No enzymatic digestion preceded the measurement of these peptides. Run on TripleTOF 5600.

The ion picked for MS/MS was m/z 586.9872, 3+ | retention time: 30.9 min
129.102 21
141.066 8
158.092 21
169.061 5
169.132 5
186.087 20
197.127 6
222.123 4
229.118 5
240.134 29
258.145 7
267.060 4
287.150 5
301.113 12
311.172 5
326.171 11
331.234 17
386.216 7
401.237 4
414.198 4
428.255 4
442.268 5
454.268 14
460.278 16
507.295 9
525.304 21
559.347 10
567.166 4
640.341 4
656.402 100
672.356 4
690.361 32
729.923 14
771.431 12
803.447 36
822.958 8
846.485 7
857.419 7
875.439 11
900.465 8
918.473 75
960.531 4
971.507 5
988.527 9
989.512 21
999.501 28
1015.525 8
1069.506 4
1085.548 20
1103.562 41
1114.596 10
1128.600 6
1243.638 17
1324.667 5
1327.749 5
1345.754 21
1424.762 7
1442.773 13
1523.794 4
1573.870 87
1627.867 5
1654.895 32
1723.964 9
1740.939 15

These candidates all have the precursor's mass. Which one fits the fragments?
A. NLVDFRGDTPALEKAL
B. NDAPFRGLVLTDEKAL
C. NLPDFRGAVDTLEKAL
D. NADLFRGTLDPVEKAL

Final answer: D, NADLFRGTLDPVEKAL. Count the b and y ions that match: 4 for A, 6 for B, 5 for C and 17 for D.

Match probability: 0.99
Annotation: 331.234: y3, 460.278: y4, 559.347: y5, 656.402: y6, 771.431: y7, 386.216: y7++, 1345.754: y12, 729.923: y13++, 1573.870: y14, 822.958: y15++, 186.087: b2, 301.113: b3, 414.198: b4, 875.439: b8, 988.527: b9, 1103.562: b10, 1627.867: b15, 442.268: y4-H2O, 1327.749: y12-H2O, 169.061: b2-NH3, 857.419: b8-H2O, 971.507: b9-NH3, 1085.548: b10-H2O, 158.092: a2, 960.531: a9, 169.132: internal PV-CO, 197.127: internal PV, 229.118: internal DL, 240.134: internal EK-H2O, 258.145: internal EK, 326.171: internal LDP, 428.255: internal VEKA, 454.268: internal PVEK, 525.304: internal PVEKA